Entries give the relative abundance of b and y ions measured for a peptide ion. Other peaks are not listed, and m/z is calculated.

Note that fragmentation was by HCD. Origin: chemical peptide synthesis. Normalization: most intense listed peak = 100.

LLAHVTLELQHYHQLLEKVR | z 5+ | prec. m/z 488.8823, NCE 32
175.119	33	y1
227.175	13	b2
274.187	20	y2
402.282	47	y3
435.271	20	b4
441.582	20	y10+++
511.809	33	y8++
531.325	93	y4
593.341	27	y9++
602.672	27	y14+++
635.388	13	b6
636.355	40	y15+++
644.409	100	y5
661.870	73	y10++
669.378	27	y16+++
715.064	20	y17+++
725.899	20	y11++
757.493	47	y6
782.441	40	y12++
846.963	47	y13++
877.514	13	b8
885.552	27	y7
903.505	27	y14++
954.029	20	y15++
1022.611	20	y8

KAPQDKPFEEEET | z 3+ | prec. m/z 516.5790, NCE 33
120.066	100	y1
200.139	22	b2
249.108	3	y2
297.192	1	b3
425.251	5	b4
456.751	4	b8++
521.272	7	b9++
540.278	13	b5
585.793	13	b10++
650.314	19	b11++
668.373	5	b6
714.836	10	b12++
912.494	1	b8
1041.536	1	b9

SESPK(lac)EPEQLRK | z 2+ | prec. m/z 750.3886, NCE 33
147.113	1	y1
217.082	26	b2
303.214	4	y2
304.114	8	b3
385.730	1	y6++
401.167	1	b4
416.298	3	y3
544.357	6	y4
550.309	7	y8++
598.835	100	y9++
601.283	4	b5
642.351	48	y10++
673.399	2	y5
706.873	1	y11++
730.325	4	b6
770.452	94	y6
899.495	38	y7
1099.611	16	y8
1196.663	39	y9
1283.695	11	y10
1353.664	1	b11

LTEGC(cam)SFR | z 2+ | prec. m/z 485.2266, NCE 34
175.119	11	y1
215.139	13	b2
285.129	1	y4++
313.639	1	y5++
322.187	6	y2
409.219	13	y3
428.685	1	y7++
569.250	10	y4
626.271	69	y5
755.314	100	y6
795.334	1	b7
856.362	63	y7

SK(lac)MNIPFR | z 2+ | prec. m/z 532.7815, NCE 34
175.119	18	y1
288.155	36	b2
322.187	2	y2
419.196	8	b3
419.240	48	y3
489.265	1	y7++
532.324	10	y4
646.367	32	y5
777.408	100	y6
977.524	2	y7

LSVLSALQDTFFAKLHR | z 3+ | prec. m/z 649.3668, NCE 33
175.119	41	y1
201.123	54	b2
300.192	30	b3
312.178	28	y2
386.235	4	y6++
413.276	2	b4
425.262	35	y3
459.769	1	y7++
510.293	14	y8++
553.357	27	y4
567.806	11	y9++
571.345	1	b6
624.394	32	y5
631.836	32	y10++
688.378	44	y11++
723.896	43	y12++
767.412	100	y13++
771.462	44	y6
823.954	59	y14++
873.489	16	y15++
917.005	17	y16++
918.531	38	y7
1019.578	36	y8
1134.605	52	y9
1262.664	37	y10
1375.748	8	y11
1446.785	2	y12
1533.817	2	y13

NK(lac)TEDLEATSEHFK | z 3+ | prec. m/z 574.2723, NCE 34
147.113	14	y1
294.181	23	y2
315.166	78	b2
324.161	6	y5++
330.645	2	b5++
374.685	13	y6++
410.203	6	y7++
416.214	14	b3
431.240	37	y3
451.709	1	b7++
474.725	1	y8++
531.267	1	y9++
545.257	7	b4
560.283	15	y4
581.267	1	b10++
588.780	3	y10++
647.315	58	y5
653.302	2	y11++
660.284	61	b5
703.825	5	y12++
748.362	81	y6
773.368	21	b6
819.400	100	y7
902.410	9	b7
948.442	45	y8
973.447	1	b8
1061.526	12	y9
1176.553	18	y10
1305.596	2	y11

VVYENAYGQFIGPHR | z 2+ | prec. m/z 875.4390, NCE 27
175.119	15	y1
199.144	32	b2
312.178	2	y2
362.207	16	b3
409.231	23	y3
466.252	91	y4
491.250	12	b4
537.778	4	y9++
573.296	3	y10++
579.336	26	y5
605.293	7	b5
630.318	14	y11++
676.330	27	b6
694.839	16	y12++
726.405	34	y6
776.371	97	y13++
825.905	12	y14++
839.393	9	b7
854.463	17	y7
896.415	3	b8
911.485	100	y8
1024.473	6	b9
1074.548	93	y9
1145.585	38	y10
1171.542	8	b10
1259.628	46	y11
1284.626	7	b11
1341.647	2	b12
1388.671	27	y12
1551.734	25	y13
1575.759	4	b14

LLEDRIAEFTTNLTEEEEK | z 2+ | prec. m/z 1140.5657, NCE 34
147.113	62	y1
227.175	30	b2
276.155	75	y2
405.198	38	y3
534.241	67	y4
594.817	7	b10++
627.346	40	b5
663.283	64	y5
740.430	15	b6
758.904	22	b13++
764.331	64	y6
811.467	36	b7
877.415	32	y7
905.447	26	y15++
940.510	100	b8
962.960	25	y16++
991.458	23	y8
1027.482	10	y17++
1087.578	63	b9
1092.505	15	y9
1188.626	45	b10
1193.553	13	y10
1289.674	47	b11
1340.622	19	y11
1403.717	92	b12
1516.801	45	b13
1540.701	10	y13
1617.848	25	b14
1653.785	8	y14
1746.891	37	b15
1875.933	27	b16